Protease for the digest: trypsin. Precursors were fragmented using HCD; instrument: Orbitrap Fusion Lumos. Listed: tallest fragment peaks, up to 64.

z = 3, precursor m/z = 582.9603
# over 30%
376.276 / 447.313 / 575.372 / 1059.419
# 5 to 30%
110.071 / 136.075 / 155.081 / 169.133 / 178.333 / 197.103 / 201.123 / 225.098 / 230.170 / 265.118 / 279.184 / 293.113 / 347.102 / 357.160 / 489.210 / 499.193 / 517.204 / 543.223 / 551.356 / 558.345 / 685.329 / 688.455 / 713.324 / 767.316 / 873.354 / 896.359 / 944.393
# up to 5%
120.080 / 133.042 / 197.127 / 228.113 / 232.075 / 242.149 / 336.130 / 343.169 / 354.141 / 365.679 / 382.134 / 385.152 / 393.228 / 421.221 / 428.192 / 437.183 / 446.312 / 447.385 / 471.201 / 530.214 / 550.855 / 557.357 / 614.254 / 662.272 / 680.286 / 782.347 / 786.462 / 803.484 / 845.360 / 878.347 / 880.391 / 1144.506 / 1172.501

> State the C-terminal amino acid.
K, lysine.

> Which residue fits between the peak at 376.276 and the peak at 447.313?
The distance between the peaks is 71.037, which fits the residue mass of alanine (A), 71.037.

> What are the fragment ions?
mz,ion
376.276,y1+ +K[TMT6plex]
447.313,y2+ +A
575.372,y3+ +Q
688.455,y4+ +L
803.484,y5+ +D
293.113,b2+ +YE
517.204,b4+ +SH
614.254,b5+ +P
713.324,b6+ +V
873.354,b7+ +C[Carbamidomethyl]
437.183,b7++
944.393,b8+ +A
1059.419,b9+ +D
530.214,b9++
1172.501,b10+ +L
557.357,y3-H2O+
558.345,y3-NH3+
786.462,y5-NH3+
499.193,b4-H2O+
265.118,a2+
489.210,a4+
685.329,a6+
845.360,a7+
1144.506,a10+
169.133,int. PV-CO
197.103,int. SH-CO
197.127,int. PV
225.098,int. SH
232.075,int. C[Carbamidomethyl]A
242.149,int. LQ
336.130,int. ESH-H2O
347.102,int. C[Carbamidomethyl]AD
354.141,int. ESH
357.160,int. PVC[Carbamidomethyl]
421.221,int. SHPV
543.223,int. PVC[Carbamidomethyl]AD
110.071,immonium H
133.042,immonium C(cam)
136.075,immonium Y
230.170,tag ion

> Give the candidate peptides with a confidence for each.
* YESHPVC[Carbamidomethyl]ADLQAK[TMT6plex] 99%

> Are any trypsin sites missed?
None present.